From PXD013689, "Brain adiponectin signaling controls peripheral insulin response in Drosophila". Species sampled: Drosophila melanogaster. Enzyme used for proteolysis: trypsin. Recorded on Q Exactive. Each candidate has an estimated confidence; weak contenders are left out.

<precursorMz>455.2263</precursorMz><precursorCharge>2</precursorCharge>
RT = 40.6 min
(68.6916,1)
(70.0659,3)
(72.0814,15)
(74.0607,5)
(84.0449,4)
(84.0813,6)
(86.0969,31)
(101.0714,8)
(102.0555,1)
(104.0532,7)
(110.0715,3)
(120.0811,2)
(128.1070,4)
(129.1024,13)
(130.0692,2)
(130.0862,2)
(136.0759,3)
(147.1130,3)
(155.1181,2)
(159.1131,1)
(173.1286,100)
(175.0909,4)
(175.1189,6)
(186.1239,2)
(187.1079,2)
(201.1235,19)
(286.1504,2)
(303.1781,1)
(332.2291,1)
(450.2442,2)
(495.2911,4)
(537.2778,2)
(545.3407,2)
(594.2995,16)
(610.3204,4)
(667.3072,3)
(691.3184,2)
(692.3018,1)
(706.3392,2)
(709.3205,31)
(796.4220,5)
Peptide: TVDGSFQR, probability 99%
Mods: none | Theoretical neutral mass: 908.4352 Da | Precursor mass error: +3.1 ppm | Matched intensity: 66% | Backbone bonds with an ion: 6 of 7 | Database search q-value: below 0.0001 | Order not fixed by the main ion series: T1-V2
Fragment ions: 173.1286: a2, 709.3205: y6, 201.1235: b2, 594.2995: y5, 72.0814: immonium V, 101.0714: immonium Q, 175.1189: y1, 74.0607: a1, 84.0449: immonium Q-NH3, 286.1504: y2-NH3, 120.0811: immonium F, 691.3184: y6-H2O, 450.2442: y3, 537.2778: y4, 303.1781: y2, 692.3018: y6-NH3
Apparently also in the isolation window: LSVDYGKK [z=2] - 147.1130: y1, 332.2291: y3, 495.2911: y4, 610.3204: y5, 796.4220: y7